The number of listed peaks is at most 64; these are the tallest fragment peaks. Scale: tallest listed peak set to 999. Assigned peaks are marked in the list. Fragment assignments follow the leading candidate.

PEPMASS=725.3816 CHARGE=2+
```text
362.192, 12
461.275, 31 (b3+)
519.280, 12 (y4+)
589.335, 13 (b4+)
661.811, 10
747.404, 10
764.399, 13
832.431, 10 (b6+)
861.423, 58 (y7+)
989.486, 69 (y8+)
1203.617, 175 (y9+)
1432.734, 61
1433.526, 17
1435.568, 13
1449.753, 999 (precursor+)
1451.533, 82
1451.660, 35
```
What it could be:
- FVK(+86.04)QDQVC(+57.02)IAR	probable
PTMs: hydroxyisobutyrylation on K3 and carbamidomethylation on C8
Calculated mass: 1448.7446 Da
Precursor mass error: +2.8 ppm
Intensity explained: 84%
Cleavages seen: 5 of 10
Precursor neutral mass: 1448.749 Da

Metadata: Species of origin: Mus musculus. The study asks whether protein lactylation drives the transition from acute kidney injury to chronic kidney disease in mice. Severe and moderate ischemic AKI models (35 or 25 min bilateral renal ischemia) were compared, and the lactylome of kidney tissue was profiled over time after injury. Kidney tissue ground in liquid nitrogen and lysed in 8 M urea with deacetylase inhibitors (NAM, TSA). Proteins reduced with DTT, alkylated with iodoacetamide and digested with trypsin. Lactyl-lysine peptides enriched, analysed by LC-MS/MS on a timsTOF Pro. The sample: material: kidney. Enzyme: trypsin. The mass spectrometer was timsTOF Pro. Fragment peaks have been charge-reduced to 1+ wherever their charge could be determined.